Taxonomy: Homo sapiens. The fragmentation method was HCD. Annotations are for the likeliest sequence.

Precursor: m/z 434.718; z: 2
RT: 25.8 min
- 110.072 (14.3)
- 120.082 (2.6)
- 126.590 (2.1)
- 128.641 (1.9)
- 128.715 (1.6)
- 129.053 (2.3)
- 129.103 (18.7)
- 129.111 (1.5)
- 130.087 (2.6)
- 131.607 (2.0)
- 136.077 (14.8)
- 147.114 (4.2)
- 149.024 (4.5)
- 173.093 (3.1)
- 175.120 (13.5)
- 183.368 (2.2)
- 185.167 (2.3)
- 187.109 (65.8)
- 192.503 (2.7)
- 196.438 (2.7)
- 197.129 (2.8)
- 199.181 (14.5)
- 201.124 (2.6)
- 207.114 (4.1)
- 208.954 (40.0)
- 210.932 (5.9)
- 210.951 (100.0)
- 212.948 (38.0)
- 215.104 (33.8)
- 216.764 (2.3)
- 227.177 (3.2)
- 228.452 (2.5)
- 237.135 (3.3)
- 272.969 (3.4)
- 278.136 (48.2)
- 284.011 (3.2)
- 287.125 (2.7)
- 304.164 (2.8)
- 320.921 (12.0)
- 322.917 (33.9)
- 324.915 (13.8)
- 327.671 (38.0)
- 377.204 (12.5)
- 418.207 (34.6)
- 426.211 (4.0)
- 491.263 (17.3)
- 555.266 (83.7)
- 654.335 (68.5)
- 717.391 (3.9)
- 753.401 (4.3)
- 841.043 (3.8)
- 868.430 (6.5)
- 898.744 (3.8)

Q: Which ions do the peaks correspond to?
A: 175.120 y1 +R, 304.164 y2 +Q(+0.98), 418.207 y3 +N, 555.266 y4 +H, 278.136 y4++, 654.335 y5 +V, 327.671 y5++, 753.401 y6 +V, 377.204 y6++, 215.104 b2 +DV, 187.109 a2, 426.211 precursor-NH3++, 868.430 precursor, 237.135 int(VH), 110.072 H immonium

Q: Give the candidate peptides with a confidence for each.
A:
* DVVHNQ(+0.98)R [98%]

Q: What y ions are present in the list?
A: y1, y2, y3, y4, y5 and y6.

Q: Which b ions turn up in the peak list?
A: b2.

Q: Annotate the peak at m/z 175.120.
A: Peak at m/z 175.120, assigned y1: the last residue (R), charge 1+.